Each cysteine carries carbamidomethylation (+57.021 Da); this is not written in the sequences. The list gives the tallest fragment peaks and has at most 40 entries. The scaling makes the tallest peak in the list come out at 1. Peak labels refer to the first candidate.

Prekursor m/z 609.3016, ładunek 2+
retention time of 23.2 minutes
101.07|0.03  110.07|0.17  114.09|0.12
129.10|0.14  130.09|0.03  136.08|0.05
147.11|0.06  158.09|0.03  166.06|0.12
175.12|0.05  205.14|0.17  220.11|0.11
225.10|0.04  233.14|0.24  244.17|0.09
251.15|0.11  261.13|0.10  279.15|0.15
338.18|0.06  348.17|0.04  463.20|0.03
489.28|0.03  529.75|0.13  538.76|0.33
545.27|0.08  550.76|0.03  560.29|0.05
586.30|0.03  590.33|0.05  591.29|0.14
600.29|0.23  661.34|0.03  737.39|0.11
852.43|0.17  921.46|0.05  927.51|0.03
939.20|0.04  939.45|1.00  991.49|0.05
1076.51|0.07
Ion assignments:
y1	175.12
y5	489.28
y6	590.33
y7	737.39
y8	852.43
y9	939.45
y10	1076.51
y10 2+	538.76
b2	279.15
y1-NH3	158.09
y10-H2O 2+	529.75
b2-H2O	261.13
b3-H2O	348.17
b4-H2O	463.20
a1	114.09
a2	251.15
a3	338.18
parent-H2O 2+	600.29
internal-HS	225.10
H immonium	110.07
Call: [Acetyl]-VHSDFTAAATR
Confidence in the match: 0.99
Molecular formula: C52H80N16O18; Calculated mass: 1216.5837 Da; Source protein: Clustered mitochondria protein homolog (CLUH, O75153); Residues: 385-395; Species: Homo sapiens; Precursor neutral mass: 1216.589 Da

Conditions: Sample from Homo sapiens. Digested with trypsin. Dissociation method: HCD.